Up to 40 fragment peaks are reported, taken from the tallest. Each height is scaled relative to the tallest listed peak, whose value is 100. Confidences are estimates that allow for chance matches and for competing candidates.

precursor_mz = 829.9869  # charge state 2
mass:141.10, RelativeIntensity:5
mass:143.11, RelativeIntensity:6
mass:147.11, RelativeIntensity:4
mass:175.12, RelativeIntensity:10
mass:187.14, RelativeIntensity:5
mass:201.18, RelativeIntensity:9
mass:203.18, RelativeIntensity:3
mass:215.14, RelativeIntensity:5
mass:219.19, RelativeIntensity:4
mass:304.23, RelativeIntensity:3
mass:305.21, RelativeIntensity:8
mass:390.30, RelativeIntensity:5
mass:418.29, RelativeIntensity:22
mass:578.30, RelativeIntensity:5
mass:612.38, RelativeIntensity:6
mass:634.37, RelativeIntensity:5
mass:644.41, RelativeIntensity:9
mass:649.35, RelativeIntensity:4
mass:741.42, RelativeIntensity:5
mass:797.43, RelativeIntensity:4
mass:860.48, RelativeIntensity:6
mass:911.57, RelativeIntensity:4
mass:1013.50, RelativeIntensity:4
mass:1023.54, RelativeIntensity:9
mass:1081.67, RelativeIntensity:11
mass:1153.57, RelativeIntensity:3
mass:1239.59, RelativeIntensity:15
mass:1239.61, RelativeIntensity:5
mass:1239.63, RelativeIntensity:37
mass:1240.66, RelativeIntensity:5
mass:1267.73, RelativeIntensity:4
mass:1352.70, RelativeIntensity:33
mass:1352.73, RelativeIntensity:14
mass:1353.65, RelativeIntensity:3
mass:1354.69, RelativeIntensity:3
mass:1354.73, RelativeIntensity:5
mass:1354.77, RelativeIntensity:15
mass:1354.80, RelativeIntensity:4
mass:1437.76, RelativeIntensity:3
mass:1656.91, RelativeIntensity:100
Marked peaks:
175.12: y1 +R
612.38: y5
911.57: y8 +SVI
1081.67: y10 +AV
1267.73: y12 +AD
634.37: y12++
578.30: b3 +(itraq8)-SAD
649.35: b4 +A
305.21: whole tag
Interpretation: (itraq8)-SADAVSVIPVLQR (prob. 90%)
Formula: C66[13C]7H127N20[15N]O22 | Precursor error: -4.7 ppm | Matched intensity: 14% | Cleavages seen: 6 of 12 | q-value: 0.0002 | Source protein: ADP-sugar pyrophosphatase (Nudt5, Q9JKX6) | Organism: Mus musculus

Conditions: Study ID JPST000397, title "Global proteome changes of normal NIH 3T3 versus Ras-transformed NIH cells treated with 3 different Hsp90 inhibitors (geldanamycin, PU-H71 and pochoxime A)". Source organism: Mus musculus. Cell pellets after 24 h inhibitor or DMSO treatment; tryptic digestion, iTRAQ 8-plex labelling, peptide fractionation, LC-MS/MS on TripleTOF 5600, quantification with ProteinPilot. Recorded for this sample: material: cultured fibroblast cells; time: 24 h treatment; medium: DMEM with 10% fetal bovine serum; mixed in run: normal NIH-3T3 and Ras-transformed NIH-3T3 cells treated with vehicle (DMSO), geldanamycin, PU-H71 or pochoxime A. Cleavage enzyme: trypsin. Acquisition was done on TripleTOF 5600.